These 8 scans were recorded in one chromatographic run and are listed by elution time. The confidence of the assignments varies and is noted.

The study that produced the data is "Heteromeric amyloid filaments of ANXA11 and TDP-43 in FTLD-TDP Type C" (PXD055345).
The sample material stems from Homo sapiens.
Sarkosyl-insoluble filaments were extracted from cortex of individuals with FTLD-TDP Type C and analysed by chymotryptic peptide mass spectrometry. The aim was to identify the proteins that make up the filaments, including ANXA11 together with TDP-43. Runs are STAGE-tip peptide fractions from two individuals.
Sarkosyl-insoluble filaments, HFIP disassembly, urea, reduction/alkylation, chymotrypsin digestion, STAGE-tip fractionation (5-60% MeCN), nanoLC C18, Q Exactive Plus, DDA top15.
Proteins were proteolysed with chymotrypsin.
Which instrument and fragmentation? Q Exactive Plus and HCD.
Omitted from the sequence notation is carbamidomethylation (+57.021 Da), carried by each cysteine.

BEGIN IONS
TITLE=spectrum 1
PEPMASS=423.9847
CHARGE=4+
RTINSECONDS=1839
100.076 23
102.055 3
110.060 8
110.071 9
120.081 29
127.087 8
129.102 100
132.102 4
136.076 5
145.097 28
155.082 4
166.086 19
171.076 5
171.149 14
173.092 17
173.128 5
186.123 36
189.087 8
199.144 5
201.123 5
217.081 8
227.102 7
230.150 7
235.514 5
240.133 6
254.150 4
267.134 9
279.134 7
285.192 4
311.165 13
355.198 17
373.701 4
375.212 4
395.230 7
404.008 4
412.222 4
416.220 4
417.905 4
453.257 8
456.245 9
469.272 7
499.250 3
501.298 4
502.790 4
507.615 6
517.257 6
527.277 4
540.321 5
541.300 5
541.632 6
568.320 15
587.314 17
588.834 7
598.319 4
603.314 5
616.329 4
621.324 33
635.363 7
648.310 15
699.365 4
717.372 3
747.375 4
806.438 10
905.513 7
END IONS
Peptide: ATDTKATVVGKPEKTF, 99%
Ion assignments: imm. E = 102.055, imm. F = 120.081, a2 = 145.097, b2-18 = 155.082, y1 = 166.086, b2 = 173.092, y2 = 267.134, internal-VGK = 285.192, y5^2 = 311.165, internal-KPE = 355.198, y6^2 = 375.212, y3 = 395.230, y8^2 = 453.257, internal-PEKT = 456.245, y13^3 = 469.272, b5-18 = 499.250, y9^2 = 502.790, y14^3 = 507.615, b5 = 517.257, y15^3 = 541.300, y15^3 iso1 = 541.632, y11^2 = 588.834, y5-18 = 603.314, y5 = 621.324, y7 = 806.438, y8 = 905.513

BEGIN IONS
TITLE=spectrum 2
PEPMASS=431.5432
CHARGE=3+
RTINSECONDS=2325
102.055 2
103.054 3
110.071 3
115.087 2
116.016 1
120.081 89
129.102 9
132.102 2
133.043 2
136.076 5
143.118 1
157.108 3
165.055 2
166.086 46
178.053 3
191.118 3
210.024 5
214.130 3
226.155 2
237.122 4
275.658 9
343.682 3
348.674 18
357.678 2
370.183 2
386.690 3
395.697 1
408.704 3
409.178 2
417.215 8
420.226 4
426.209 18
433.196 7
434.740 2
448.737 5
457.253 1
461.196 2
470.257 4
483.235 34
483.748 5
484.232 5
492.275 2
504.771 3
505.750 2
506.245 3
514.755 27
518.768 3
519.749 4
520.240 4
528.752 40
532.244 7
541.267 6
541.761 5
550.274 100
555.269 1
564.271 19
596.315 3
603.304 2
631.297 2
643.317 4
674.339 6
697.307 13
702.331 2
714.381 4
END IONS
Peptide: RGPDGLSRGCAF, 99%
Ion assignments: imm. F = 120.081, imm. C(cam) = 133.043, y1 = 166.086, b2 = 214.130, y2 = 237.122, b4-17 = 409.178, b8^2 = 420.226, b4 = 426.209, b9^2 = 448.737, b5 = 483.235, b10-18^2 = 519.749, b10-17^2 = 520.240, b10^2 = 528.752, b11-18^2 = 555.269, b11^2 = 564.271, b6 = 596.315, y6 = 697.307

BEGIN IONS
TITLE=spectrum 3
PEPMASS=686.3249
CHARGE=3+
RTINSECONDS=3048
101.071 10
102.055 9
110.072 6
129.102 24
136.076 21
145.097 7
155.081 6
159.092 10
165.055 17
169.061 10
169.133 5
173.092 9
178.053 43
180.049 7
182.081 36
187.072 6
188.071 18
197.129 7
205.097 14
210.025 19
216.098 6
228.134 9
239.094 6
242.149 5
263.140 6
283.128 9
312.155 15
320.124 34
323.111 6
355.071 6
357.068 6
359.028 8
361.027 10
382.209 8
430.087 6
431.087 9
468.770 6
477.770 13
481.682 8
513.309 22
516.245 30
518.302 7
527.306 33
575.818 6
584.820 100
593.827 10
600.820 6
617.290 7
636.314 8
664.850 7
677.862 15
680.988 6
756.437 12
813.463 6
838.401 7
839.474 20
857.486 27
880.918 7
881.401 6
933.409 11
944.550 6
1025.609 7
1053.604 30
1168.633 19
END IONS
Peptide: EGEPATHTQPGVQLQSNTY, 60% or anything else, 40%
Ion assignments: imm. Q = 101.071, a1 = 102.055, imm. H = 110.072, imm. Y = 136.076, b2-18 = 169.061, y1 = 182.081, b2 = 187.072, y2 = 283.128, b9-18 = 933.409

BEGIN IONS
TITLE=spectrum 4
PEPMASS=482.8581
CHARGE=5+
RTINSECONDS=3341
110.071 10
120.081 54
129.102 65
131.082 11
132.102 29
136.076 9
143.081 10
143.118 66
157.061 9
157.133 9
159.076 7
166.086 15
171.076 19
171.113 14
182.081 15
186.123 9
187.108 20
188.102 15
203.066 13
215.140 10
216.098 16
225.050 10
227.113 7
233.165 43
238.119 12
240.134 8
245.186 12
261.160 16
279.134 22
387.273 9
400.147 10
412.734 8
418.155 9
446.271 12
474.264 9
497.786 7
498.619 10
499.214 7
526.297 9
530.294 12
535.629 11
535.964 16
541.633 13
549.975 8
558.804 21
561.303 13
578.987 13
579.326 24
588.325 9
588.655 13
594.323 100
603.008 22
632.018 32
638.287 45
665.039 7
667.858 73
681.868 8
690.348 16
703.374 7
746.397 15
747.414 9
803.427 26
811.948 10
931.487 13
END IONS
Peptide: NTSDVSAIEKNKEGLHNAKEIL, 99%
Ion assignments: imm. H = 110.071, y1 = 132.102, a2 = 188.102, b2 = 216.098, y2 = 245.186, b4-18 = 400.147, y7^2 = 412.734, b4 = 418.155, y9^2 = 497.786, y13^3 = 498.619, b5-18 = 499.214, y14^3 = 541.633, y15^3 = 579.326, y16^3 = 603.008, y17^3 = 632.018, y18^3 = 665.039, y19^3 = 703.374, y13^2 = 747.414, y14-17^2 = 803.427, y14^2 = 811.948

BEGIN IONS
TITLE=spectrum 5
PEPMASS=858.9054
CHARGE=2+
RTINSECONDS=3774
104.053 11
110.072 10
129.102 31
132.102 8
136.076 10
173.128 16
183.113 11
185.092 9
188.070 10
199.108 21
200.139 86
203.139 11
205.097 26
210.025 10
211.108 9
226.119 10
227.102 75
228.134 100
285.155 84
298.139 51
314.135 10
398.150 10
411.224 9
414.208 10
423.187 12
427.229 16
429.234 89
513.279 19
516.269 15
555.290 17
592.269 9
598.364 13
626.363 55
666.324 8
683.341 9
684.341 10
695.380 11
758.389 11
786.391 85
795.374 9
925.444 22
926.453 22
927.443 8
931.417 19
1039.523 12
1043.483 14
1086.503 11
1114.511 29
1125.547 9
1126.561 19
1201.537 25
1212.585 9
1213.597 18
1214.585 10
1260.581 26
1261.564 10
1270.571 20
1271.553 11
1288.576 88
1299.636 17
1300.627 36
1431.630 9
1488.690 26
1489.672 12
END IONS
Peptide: RQEVICPCASSPEAL, 99%
Ion assignments: y1 = 132.102, y2 = 203.139, internal-PEA = 298.139, internal-SPE = 314.135, y4-18 = 411.224, b3 = 414.208, y4 = 429.234, b4 = 513.279, y5 = 516.269, b10-18^2 = 592.269, a5 = 598.364, b5 = 626.363, b6 = 786.391, y9 = 931.417, b8 = 1043.483, b9 = 1114.511, b10 = 1201.537, a11 = 1260.581, b11-18 = 1270.571, b11-17 = 1271.553, b11 = 1288.576

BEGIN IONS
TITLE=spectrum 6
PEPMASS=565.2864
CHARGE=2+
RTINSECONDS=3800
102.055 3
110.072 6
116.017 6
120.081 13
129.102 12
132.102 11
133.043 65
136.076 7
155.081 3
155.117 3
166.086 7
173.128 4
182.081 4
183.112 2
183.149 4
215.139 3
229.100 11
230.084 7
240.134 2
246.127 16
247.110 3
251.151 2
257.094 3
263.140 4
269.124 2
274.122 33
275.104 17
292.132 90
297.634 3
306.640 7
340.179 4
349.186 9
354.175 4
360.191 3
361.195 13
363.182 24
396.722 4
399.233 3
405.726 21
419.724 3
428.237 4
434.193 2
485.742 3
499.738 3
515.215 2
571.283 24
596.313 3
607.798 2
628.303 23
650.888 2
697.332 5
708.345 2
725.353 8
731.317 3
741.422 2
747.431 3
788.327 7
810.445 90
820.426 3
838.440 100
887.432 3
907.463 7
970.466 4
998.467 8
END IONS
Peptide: LERGDGPICL, 99%
Ion assignments: imm. E = 102.055, y1 = 132.102, imm. C(cam) = 133.043, internal-GP = 155.081, a2 = 215.139, y2-18 = 274.122, y2 = 292.132, b7-18^2 = 354.175, b7^2 = 363.182, b3 = 399.233, b8^2 = 419.724, b9^2 = 499.738, b5 = 571.283, b6 = 628.303, b7 = 725.353, a8 = 810.445, b8-18 = 820.426, b8 = 838.440, y8 = 887.432, b9 = 998.467

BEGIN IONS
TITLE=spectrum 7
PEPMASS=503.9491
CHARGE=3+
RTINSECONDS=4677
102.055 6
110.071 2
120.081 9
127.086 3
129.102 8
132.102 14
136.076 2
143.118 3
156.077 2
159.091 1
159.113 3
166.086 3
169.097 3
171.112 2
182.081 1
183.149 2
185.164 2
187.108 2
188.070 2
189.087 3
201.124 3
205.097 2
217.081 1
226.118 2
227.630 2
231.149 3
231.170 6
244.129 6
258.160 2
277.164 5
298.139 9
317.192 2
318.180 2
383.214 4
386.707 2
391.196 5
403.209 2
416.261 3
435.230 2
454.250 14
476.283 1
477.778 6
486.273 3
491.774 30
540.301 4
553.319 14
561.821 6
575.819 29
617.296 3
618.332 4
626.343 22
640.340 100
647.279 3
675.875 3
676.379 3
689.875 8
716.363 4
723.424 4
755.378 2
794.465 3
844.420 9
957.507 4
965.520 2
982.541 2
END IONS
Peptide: TRRDGSVPLPAEVL, 99%
Ion assignments: imm. E = 102.055, y1 = 132.102, internal-SV-28 = 159.113, internal-PA = 169.097, internal-SV = 187.108, internal-GSV-18 = 226.118, y2 = 231.170, internal-GSV = 244.129, internal-PAE = 298.139, b7^2 = 386.707, b8^2 = 435.230, b9^2 = 491.774, b10^2 = 540.301, b11^2 = 575.819, y12-17^2 = 618.332, b12^2 = 640.340, b13^2 = 689.875, b7-17 = 755.378, b9-17 = 965.520, b9 = 982.541

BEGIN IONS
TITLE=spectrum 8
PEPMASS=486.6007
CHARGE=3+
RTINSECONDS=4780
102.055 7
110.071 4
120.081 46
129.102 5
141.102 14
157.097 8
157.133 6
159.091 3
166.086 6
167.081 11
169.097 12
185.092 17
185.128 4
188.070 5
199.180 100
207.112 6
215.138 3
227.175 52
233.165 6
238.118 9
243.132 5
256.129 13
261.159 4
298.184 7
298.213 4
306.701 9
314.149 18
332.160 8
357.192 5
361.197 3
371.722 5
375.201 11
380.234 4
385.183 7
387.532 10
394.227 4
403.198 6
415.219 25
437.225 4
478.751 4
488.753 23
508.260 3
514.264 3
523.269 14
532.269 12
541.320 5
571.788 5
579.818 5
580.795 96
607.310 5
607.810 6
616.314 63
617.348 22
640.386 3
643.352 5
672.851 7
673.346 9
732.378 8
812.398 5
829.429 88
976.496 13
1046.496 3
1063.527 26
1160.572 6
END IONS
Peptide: LLAPSFPDKQRW, 99%
Ion assignments: imm. F = 120.081, internal-AP-28 = 141.102, internal-PS-28 = 157.097, internal-LA-28 = 157.133, imm. W = 159.091, internal-PS-18 = 167.081, internal-AP = 169.097, internal-PS = 185.092, internal-LA = 185.128, a2 = 199.180, b2 = 227.175, internal-APS-18 = 238.118, internal-APS = 256.129, b3 = 298.213, internal-PSF-18 = 314.149, internal-PSF = 332.160, y2 = 361.197, y9^3 = 387.532, internal-APSF = 403.198, y6^2 = 415.219, y7^2 = 488.753, y8^2 = 532.269, y9-18^2 = 571.788, y9^2 = 580.795, y10-18^2 = 607.310, y10-18^2 iso1 = 607.810, y10^2 = 616.314, y4 = 617.348, y11^2 = 672.851, y5 = 732.378, y6-17 = 812.398, y6 = 829.429, y7 = 976.496, y8-17 = 1046.496, y8 = 1063.527, y9 = 1160.572